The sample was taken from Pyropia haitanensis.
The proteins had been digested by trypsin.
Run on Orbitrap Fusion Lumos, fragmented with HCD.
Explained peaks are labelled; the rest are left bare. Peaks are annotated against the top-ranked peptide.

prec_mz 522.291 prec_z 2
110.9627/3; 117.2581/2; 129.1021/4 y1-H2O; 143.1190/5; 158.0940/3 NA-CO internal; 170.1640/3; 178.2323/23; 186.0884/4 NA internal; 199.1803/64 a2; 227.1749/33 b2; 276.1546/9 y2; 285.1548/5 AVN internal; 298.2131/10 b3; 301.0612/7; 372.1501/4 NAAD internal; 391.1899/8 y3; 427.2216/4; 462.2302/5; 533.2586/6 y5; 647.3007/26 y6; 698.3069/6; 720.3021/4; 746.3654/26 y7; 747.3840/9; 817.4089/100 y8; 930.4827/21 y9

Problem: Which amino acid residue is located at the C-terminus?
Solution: K (lysine).

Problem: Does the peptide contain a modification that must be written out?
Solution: The answer is no.

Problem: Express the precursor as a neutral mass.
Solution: Taking the proton mass 1.00728 off the m/z and then multiplying by 2 gives 1042.567 Da.

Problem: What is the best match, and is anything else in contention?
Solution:
- ILAVNAADEK (0.99)

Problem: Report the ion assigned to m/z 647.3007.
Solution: Assignment for m/z 647.3007: y6, i.e. the last 6 residues (NAADEK), charge 1+.

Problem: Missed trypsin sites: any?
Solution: Missed sites: 0.

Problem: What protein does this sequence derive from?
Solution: Uncharacterized protein (I4F81_012472, A0ACC3CIR9, Pyropia yezoensis), residues 222 to 231.

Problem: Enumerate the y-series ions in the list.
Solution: y2, y3, y5, y6, y7, y8 and y9.